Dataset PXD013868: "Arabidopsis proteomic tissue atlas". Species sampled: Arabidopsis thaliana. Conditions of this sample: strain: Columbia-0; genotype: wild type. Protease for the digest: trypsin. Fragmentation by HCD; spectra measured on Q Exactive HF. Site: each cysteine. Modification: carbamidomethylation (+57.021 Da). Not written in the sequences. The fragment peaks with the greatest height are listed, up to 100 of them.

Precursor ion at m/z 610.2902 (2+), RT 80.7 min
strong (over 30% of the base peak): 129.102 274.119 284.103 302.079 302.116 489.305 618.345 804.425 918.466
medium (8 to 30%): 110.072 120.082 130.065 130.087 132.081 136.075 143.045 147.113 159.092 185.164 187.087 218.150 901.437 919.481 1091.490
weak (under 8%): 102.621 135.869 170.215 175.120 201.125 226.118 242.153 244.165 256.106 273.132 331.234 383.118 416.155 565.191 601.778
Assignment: DWNWEGTIAK
Certainty: very strong
Mods: none | Elemental formula: C56H78N14O17 | Calculated mass: 1218.5669 Da | Cleavages seen: 7 of 9 | Neutral mass: 1218.566 Da
Interpreted peaks: y1 at 147.113, y2 at 218.150, y3 at 331.234, y5 at 489.305, y6 at 618.345, y7 at 804.425, y8 at 918.466, b2 at 302.116, b3 at 416.155, y1-H2O at 129.102, y1-NH3 at 130.087, y2-NH3 at 201.125, y8-NH3 at 901.437, b2-H2O at 284.103, a2 at 274.119, precursor-NH3 2+ at 601.778, imm W at 159.092